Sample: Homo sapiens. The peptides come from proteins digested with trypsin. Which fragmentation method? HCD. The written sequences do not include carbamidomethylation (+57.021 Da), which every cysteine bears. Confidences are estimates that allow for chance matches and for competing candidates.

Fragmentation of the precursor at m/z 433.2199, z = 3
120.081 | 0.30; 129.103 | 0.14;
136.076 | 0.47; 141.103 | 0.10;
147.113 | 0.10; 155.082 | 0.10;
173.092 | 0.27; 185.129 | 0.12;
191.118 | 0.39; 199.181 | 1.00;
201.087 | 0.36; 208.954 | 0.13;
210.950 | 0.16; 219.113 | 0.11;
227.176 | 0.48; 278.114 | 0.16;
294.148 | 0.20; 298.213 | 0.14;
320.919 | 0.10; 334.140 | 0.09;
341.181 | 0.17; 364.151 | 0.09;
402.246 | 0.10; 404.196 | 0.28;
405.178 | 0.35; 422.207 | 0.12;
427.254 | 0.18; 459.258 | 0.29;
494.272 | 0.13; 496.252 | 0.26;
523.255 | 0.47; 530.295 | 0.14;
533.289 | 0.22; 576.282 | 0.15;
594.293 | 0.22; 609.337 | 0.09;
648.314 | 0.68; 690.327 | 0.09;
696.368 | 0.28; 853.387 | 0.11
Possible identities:
* LLAEYNATQM[+15.9949]K: 99%
Mods: oxidation on M10 | Monoisotopic mass: 1296.6384 Da | Bond coverage: 8 of 10
Ions assigned: 147.113 [y1], 294.148 [y2], 422.207 [y3], 523.255 [y4], 594.293 [y5], 227.176 [b2], 298.213 [b3], 427.254 [b4], 129.103 [y1-H2O], 404.196 [y3-H2O], 405.178 [y3-NH3], 459.258 [y4-CH4SO], 530.295 [y5-CH4SO], 576.282 [y5-H2O], 690.327 [y6-H2O], 853.387 [y7-H2O], 199.181 [a2], 155.082 [internal AT-H2O], 173.092 [internal AT], 185.129 [internal LA], 201.087 [internal AE], 278.114 [internal YN], 364.151 [internal AEY], 136.076 [imm(Y)]